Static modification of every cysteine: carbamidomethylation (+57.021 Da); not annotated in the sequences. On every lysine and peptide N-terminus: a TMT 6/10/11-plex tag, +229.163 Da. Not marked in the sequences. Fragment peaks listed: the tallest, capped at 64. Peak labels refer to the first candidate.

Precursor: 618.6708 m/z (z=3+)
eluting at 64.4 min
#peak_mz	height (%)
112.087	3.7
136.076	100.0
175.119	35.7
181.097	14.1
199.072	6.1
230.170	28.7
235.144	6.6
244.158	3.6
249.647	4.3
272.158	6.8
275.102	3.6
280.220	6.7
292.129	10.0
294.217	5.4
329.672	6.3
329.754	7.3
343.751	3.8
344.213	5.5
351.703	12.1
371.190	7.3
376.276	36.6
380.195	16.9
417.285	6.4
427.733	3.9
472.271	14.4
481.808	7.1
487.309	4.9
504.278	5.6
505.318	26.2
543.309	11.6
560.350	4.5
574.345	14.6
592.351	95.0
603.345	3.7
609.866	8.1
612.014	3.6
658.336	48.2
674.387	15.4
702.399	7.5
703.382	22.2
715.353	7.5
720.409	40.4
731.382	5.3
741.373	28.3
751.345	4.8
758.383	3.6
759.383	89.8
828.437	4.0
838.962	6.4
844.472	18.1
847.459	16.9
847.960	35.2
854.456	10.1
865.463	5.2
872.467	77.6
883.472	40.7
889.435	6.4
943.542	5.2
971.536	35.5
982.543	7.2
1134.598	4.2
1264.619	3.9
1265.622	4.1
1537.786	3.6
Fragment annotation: 376.28: y1 +K, 505.32: y2 +E, 592.35: y3 +S, 720.41: y4 +Q, 883.47: y5 +Y, 982.54: y6 +V, 344.21: b1 +N, 472.27: b2 +Q, 543.31: b3 +A, 658.34: b4 +D, 759.38: b5 +T, 872.47: b6 +L, 971.54: b7 +V, 1134.60: b8 +Y, 487.31: y2-H2O, 244.16: y2-H2O^2, 574.35: y3-H2O, 702.40: y4-H2O, 703.38: y4-NH3, 351.70: y4-H2O^2, 865.46: y5-H2O, 741.37: b5-H2O, 854.46: b6-H2O, 731.38: a5, 844.47: a6, 943.54: a7, 292.13: int YQ, 504.28: int LVYQ, 136.08: immonium Y, 230.17: tag ion
Matches:
#1 NQADTLVYQSEK (confidence 99%)
Modified residues: only the fixed ones | Theoretical neutral mass: 1852.9936 Da | Cleavages seen: 11 of 11 | Precursor neutral mass: 1852.991 Da | Residues the ladder does not order: none

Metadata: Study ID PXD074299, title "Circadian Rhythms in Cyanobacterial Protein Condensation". Species sampled: Synechococcus elongatus PCC 7942 = FACHB-805. Recorded for this sample: strain: PCC 7942; time: dawn; extract: insoluble pellet fraction. Protein cleavage by trypsin. The spectra come from Orbitrap Fusion Lumos, and fragmentation was by HCD.